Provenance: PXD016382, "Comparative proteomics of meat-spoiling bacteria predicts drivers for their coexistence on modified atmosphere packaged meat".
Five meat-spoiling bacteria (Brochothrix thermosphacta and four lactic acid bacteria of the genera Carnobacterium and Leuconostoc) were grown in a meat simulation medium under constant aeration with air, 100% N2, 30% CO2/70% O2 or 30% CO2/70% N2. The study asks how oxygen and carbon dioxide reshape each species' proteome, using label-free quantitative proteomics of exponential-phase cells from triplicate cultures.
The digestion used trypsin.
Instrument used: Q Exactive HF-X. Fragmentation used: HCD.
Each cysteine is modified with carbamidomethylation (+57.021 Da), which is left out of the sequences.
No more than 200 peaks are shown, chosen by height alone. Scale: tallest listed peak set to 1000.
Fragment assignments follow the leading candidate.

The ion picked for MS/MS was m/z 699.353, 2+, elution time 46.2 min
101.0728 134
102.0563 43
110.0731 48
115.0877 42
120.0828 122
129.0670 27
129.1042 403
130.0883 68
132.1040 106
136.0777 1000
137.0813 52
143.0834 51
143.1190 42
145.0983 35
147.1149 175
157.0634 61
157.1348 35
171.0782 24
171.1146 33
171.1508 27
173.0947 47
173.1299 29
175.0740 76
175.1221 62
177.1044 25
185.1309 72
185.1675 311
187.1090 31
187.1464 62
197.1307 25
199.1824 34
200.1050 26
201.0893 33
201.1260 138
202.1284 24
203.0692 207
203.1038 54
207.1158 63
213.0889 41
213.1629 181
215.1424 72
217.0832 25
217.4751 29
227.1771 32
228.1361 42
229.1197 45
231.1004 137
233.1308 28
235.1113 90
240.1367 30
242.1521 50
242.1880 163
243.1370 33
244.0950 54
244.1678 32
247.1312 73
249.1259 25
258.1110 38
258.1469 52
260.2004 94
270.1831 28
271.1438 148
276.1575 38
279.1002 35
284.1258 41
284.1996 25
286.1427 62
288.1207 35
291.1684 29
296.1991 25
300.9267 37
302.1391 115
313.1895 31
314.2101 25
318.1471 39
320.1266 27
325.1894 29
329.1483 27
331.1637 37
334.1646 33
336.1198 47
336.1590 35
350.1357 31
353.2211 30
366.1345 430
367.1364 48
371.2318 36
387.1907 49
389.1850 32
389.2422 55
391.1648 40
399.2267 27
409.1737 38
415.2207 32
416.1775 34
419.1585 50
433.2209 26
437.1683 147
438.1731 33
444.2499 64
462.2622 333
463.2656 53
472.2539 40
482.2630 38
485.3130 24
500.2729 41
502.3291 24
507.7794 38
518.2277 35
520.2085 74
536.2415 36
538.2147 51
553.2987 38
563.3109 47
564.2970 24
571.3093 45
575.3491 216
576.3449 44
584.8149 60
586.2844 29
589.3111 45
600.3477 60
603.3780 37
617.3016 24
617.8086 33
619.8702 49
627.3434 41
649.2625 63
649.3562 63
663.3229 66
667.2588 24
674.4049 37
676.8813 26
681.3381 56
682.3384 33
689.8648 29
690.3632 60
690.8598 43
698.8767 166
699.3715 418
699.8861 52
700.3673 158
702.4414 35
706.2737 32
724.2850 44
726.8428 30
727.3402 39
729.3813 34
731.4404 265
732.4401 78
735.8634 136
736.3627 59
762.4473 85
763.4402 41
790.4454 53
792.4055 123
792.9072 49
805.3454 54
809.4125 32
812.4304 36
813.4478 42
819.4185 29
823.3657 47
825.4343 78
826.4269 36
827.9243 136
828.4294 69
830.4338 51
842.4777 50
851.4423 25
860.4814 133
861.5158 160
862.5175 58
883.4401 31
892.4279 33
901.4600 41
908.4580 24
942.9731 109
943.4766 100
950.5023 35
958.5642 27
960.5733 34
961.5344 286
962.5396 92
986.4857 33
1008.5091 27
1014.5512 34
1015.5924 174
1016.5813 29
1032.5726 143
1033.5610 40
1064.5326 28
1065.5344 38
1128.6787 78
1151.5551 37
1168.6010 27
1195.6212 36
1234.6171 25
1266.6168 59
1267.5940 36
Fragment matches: 132.1040 y1, 247.1312 y2, 334.1646 y3, 462.2622 y4, 575.3491 y5, 731.4404 y7, 860.4814 y8, 961.5344 y9, 1032.5726 y10, 1195.6212 y11, 203.0692 b2, 366.1345 b3, 437.1683 b4, 538.2147 b5, 667.2588 b6, 724.2850 b7, 823.3657 b8, 1064.5326 b10, 1266.6168 b12, 229.1197 y2-18, 444.2499 y4-18, 842.4777 y8-18, 1014.5512 y10-18, 507.7794 y10-18^2+, 589.3111 y11-18^2+, 419.1585 b4-18, 520.2085 b5-18, 649.2625 b6-18, 706.2737 b7-18, 805.3454 b8-18, 175.0740 a2, 270.1831 internal GVL, 284.1258 internal ATE-18, 286.1427 internal EGV, 288.1207 internal TEG, 302.1391 internal ATE, 318.1471 internal YAT-18, 331.1637 internal KSD, 336.1590 internal YAT, 387.1907 internal TEGV, 399.2267 internal EGVL, 102.0563 imm E, 136.0777 imm Y, 137.0813 imm Y M+1, 367.1364 b3 M+1, 438.1731 b4 M+1, 463.2656 y4 M+1, 732.4401 y7 M+1, 962.5396 y9 M+1
Peptide matches:
1. SDYATEGVLKSDI: firm
PTMs: none; Molecular formula: C60H96N14O24; Intensity explained: 37%; Bond coverage: 11 of 12; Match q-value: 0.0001; Protein match: Tautomerase (ywhB, A0A1D2KNE5); Precursor neutral mass: 1396.691 Da; Residues whose order the peaks leave open: S1-D2